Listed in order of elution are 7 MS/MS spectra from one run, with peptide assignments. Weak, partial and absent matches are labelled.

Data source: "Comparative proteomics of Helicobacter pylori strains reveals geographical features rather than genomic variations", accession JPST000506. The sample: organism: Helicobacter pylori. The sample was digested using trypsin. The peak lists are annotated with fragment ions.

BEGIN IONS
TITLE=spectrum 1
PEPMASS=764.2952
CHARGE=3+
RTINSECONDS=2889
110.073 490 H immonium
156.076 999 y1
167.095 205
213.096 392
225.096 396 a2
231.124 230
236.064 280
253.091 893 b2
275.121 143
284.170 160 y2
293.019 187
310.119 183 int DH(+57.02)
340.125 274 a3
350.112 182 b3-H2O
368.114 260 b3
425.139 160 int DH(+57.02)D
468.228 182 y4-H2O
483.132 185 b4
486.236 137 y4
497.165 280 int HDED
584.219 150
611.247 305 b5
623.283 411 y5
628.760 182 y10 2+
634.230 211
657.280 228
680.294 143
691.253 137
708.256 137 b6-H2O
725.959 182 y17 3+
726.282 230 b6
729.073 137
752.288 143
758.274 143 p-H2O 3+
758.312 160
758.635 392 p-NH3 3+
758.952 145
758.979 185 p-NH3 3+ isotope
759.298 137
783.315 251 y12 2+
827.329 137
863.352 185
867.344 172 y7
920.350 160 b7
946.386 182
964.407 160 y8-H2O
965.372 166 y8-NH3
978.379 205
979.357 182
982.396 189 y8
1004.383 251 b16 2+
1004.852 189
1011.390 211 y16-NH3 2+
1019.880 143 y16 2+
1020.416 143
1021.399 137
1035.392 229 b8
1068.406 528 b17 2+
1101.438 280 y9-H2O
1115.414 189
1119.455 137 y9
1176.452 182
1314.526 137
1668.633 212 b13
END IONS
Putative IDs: {"DHDDKDH(+57.02)DHHDEDHSDKH": "40%", "DHDDKDHDHH(+57.02)DEDHSDKH": "15%", "DHDDKDHDH(+57.02)HDEDHSDKH": "10%"}

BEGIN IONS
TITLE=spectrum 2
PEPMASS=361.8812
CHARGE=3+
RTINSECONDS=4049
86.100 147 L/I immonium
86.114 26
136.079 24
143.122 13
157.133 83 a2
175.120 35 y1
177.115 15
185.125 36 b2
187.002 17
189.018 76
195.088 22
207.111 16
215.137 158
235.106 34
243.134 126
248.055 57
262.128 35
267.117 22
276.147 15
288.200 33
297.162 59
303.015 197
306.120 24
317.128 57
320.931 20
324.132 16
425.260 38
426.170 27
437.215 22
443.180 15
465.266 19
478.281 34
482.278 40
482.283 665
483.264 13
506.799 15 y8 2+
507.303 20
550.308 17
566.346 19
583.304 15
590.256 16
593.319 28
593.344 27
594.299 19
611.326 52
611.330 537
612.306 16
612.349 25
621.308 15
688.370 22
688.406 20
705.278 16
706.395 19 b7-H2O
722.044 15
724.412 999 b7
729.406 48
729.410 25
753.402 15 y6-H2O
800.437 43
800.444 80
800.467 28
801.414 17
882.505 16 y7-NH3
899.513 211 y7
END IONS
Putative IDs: {"AIKQDAPK(+57.02)R": "45%", "AIKQD(+57.02)APKR": "25%", "AIK(+57.02)QDAPKR": "5%"}

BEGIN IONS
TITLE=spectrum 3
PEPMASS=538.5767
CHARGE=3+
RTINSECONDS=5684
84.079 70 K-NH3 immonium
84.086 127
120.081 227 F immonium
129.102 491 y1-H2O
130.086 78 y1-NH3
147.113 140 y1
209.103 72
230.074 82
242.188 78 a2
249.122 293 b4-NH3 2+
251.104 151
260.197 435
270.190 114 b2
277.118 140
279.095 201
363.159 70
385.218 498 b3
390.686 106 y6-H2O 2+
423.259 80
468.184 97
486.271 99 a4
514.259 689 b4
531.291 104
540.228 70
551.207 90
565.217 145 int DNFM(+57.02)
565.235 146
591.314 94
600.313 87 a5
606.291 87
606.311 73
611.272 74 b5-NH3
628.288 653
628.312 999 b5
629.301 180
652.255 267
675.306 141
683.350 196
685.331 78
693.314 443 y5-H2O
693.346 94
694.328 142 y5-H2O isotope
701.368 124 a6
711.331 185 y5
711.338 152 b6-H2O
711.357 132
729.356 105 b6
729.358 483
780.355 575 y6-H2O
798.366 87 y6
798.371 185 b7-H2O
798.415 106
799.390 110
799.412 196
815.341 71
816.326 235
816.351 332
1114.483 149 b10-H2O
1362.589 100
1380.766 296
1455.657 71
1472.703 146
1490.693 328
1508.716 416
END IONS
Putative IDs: {"RLDENTSSDNFM(+57.02)K": "50%", "RLDENTSSD(+57.02)NFMK": "25%"}

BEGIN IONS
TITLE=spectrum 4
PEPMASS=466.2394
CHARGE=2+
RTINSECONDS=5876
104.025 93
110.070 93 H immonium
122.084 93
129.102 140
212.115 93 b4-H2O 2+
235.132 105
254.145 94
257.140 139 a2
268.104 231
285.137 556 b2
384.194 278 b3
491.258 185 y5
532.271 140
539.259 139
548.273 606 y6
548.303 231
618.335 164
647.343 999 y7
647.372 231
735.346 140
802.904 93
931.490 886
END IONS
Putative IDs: {"FHVGGTASR": "85%"}
Stretches of unproven order: F1-H2, G5-R9

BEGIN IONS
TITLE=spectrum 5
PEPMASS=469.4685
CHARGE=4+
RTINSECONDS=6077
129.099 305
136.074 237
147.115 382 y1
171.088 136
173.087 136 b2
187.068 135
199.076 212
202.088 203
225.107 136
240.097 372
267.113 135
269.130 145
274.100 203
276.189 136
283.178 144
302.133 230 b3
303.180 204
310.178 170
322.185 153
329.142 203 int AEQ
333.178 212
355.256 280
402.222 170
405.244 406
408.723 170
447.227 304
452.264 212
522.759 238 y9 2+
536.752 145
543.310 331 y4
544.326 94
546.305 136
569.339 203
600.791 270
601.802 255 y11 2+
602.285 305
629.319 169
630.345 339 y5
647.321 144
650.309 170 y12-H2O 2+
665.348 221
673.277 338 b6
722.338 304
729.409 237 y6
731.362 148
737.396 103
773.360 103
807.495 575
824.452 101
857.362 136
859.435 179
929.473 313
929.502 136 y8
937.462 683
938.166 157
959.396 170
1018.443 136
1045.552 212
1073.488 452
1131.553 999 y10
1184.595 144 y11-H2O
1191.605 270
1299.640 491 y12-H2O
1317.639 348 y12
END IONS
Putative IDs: {"TAEQQN(+0.98)ASDAEVSHMKK": "55%", "TAEQQ(+0.98)NASDAEVSHMKK": "20%", "TAEQ(+0.98)QNASDAEVSHMKK": "20%"}

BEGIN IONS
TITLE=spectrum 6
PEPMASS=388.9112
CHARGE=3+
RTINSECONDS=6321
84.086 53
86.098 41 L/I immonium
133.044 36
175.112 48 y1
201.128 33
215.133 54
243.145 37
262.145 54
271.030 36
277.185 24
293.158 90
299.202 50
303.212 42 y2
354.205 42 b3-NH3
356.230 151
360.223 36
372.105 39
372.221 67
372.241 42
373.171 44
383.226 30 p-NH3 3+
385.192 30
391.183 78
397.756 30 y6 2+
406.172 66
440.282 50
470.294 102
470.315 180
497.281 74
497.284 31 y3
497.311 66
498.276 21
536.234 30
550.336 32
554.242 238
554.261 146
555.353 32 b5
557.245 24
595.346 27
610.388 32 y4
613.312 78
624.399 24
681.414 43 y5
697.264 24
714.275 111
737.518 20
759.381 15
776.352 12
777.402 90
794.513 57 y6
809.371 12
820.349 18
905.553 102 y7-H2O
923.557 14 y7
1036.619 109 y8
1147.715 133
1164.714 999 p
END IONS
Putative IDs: {"KLELALH(+57.02)KR": "65%"}

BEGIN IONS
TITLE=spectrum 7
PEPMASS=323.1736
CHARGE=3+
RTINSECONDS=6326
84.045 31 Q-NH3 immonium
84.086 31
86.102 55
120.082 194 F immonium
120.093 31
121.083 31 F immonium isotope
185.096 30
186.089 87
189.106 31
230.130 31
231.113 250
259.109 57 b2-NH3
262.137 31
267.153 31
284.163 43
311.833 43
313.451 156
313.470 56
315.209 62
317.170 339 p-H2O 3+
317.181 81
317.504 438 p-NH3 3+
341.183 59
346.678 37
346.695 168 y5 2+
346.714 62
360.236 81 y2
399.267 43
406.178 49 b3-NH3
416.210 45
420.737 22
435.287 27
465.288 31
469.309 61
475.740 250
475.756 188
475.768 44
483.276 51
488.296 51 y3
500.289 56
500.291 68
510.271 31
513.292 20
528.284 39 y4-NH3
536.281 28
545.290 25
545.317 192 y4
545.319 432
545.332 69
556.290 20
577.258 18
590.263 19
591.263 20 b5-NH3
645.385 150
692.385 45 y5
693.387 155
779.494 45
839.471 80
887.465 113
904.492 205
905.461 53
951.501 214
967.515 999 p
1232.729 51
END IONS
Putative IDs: {"QFFGQK(+57.02)R": "75%"}